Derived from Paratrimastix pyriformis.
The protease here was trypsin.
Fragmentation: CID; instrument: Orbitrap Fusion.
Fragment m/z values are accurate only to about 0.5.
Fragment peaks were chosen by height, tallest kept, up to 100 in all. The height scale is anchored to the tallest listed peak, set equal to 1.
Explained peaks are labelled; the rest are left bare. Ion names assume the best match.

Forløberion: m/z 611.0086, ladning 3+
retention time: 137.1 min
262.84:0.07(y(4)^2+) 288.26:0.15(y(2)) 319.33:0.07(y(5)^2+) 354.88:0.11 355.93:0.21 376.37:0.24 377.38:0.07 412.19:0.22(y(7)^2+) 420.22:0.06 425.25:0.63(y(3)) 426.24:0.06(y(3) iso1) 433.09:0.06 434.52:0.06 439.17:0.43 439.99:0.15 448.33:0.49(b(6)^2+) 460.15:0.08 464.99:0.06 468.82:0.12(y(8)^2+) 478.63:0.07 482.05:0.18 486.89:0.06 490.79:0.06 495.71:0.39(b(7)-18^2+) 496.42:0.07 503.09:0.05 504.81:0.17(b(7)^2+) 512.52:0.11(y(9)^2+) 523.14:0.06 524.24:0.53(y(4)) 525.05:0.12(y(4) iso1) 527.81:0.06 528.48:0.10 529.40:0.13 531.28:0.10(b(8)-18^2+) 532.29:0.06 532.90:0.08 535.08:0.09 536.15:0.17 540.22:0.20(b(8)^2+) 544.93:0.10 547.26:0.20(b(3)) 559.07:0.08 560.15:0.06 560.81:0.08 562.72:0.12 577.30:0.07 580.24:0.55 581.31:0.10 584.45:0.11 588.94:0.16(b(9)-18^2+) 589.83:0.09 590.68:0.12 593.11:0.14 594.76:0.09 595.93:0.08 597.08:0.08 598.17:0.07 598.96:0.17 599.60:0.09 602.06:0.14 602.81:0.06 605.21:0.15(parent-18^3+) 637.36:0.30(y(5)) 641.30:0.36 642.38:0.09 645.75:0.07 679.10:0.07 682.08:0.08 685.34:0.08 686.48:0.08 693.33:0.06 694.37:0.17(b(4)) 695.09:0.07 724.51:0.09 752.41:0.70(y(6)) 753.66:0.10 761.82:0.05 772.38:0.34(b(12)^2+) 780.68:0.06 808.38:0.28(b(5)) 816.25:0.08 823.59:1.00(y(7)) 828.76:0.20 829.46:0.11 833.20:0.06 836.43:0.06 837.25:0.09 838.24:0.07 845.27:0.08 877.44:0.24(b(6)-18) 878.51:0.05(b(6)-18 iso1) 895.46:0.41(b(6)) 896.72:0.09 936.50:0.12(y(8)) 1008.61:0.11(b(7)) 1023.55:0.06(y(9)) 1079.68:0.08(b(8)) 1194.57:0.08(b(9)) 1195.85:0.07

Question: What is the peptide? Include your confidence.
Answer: [+229.1629]-VMSFNSLADLVHLR [0.99]

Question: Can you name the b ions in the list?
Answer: b3, b4, b5, b6, b7, b8, b9 and b12.

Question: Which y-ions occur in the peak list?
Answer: y2, y3, y4, y5, y6, y7, y8 and y9.